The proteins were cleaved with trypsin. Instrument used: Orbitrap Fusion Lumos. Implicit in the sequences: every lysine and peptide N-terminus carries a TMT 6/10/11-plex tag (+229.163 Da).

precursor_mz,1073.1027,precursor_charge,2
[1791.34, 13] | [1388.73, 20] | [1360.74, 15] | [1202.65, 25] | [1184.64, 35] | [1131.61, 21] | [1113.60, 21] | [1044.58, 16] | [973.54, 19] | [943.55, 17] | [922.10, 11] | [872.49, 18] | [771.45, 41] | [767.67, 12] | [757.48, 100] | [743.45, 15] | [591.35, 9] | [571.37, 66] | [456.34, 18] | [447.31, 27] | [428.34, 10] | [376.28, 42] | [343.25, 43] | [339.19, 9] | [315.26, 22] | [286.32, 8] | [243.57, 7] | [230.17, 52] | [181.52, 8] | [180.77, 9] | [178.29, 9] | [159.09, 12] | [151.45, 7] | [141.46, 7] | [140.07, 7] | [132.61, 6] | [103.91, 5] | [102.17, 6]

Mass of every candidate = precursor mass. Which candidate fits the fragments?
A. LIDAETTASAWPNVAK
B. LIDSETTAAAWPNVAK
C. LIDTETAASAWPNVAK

Chosen: A (LIDAETTASAWPNVAK).

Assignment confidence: 0.99
Peaks accounted for:
  757.48 y(5)
  571.37 b(3)
  230.17 cleaved tag
  343.25 b(1)
  376.28 y(1)
  771.45 b(5)
  1184.64 b(10)-H2O
  447.31 y(2)
  1202.65 b(10)
  315.26 a(1)
  1113.60 b(9)-H2O
  1131.61 b(9)
  1388.73 b(11)
  973.54 b(7)
  456.34 b(2)
  872.49 b(6)
  943.55 y(6)
  1044.58 b(8)
  743.45 a(5)
  1360.74 a(11)
  159.09 immonium W
  428.34 a(2)